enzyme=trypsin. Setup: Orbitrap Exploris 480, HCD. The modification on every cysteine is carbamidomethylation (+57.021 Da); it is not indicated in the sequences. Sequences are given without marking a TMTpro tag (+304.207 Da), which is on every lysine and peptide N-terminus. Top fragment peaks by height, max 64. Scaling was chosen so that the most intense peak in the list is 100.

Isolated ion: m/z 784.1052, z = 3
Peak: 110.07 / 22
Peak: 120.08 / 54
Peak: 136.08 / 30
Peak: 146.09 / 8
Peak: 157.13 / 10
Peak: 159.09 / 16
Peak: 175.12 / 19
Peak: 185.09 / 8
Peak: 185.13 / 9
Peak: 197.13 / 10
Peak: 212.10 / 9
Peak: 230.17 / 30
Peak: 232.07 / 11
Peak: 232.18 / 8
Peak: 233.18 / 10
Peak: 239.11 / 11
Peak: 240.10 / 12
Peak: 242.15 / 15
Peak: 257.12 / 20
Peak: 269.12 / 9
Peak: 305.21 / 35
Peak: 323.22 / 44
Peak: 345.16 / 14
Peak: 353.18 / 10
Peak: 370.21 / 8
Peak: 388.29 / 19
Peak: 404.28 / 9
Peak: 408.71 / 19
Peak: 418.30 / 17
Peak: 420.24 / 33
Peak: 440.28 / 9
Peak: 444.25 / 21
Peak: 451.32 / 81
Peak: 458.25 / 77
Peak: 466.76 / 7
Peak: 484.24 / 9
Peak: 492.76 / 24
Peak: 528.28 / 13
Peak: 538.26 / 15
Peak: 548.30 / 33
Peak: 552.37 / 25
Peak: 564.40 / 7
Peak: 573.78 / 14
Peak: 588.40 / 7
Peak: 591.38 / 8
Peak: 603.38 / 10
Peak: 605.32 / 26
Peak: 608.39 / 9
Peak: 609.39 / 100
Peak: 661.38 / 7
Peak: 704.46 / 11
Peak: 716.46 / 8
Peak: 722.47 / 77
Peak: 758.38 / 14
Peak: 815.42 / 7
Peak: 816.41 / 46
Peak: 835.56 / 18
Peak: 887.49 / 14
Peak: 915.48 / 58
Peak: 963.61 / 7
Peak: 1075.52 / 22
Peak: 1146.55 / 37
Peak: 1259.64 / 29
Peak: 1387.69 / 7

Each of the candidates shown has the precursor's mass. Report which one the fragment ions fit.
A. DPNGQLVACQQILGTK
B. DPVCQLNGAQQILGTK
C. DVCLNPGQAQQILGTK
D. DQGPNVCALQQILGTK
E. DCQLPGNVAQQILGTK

D fits best. The b and y ions that match come to 10 for A, 9 for B, 9 for C, 15 for D and 9 for E.

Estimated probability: 0.99
Ions assigned: 157.13: int(AL-CO), 185.13: int(AL), 212.10: int(PN), 232.07: int(CA), 242.15: int(LQ), 257.12: int(QQ), 269.12: int(GPN), 305.21: tag ion, 345.16: int(CAL), 370.21: int(LQQ), 420.24: b1+, 451.32: y1+, 548.30: b2+, 552.37: y2+, 591.38: y3-H2O+, 605.32: b3+, 609.39: y3+, 704.46: y4-H2O+, 722.47: y4+, 816.41: b5+, 835.56: y5+, 887.49: a6+, 915.48: b6+, 963.61: y6+, 1075.52: b7+, 1146.55: b8+, 1259.64: b9+, 1387.69: b10+